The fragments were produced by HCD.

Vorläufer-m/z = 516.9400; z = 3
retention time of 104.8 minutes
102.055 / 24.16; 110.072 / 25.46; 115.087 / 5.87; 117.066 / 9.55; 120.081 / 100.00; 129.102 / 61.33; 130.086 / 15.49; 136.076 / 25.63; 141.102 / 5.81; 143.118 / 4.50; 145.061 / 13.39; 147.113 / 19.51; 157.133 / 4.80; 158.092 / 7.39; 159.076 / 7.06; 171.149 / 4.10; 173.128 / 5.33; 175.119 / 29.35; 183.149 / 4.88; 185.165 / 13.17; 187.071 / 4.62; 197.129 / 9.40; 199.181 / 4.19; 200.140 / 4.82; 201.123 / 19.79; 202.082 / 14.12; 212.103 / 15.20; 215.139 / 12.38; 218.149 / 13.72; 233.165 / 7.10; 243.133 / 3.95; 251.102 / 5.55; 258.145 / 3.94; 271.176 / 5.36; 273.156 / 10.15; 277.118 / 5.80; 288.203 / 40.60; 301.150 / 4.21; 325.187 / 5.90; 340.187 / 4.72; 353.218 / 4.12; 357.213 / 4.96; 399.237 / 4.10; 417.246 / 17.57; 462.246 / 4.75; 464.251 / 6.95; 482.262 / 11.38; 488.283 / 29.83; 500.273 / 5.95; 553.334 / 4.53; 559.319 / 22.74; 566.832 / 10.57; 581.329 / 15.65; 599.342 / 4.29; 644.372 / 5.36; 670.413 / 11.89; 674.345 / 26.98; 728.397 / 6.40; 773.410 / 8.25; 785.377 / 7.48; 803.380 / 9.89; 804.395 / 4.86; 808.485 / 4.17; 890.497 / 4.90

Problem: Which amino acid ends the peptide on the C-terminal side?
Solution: R, arginine.

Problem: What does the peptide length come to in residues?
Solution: 13 amino acid residues.

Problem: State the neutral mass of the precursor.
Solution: 1547.798 Da, where the mass equals 3 times (m/z − 1.00728).

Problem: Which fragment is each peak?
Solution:
  102.055 a1+
  120.081 imm. F
  158.092 y1-NH3+
  159.076 int(DA-CO)
  175.119 y1+
  187.071 int(DA)
  215.139 a2+
  243.133 b2+
  258.145 int(KE)
  271.176 y2-NH3+
  277.118 int(FE)
  288.203 y2+
  353.218 b3-H2O+
  357.213 int(KEV)
  399.237 y3-H2O+
  417.246 y3+
  482.262 b4-H2O+
  488.283 y4+
  500.273 b4+
  559.319 y5+
  581.329 b5-H2O+
  599.342 b5+
  674.345 y6+
  728.397 b6-H2O+
  785.377 y7-H2O+

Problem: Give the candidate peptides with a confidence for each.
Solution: ELKEVFEDAAEIR
Estimated probability: 90%

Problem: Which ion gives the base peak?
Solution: The ion imm. F gives the peak at m/z 120.081; it corresponds to the immonium ion of phenylalanine.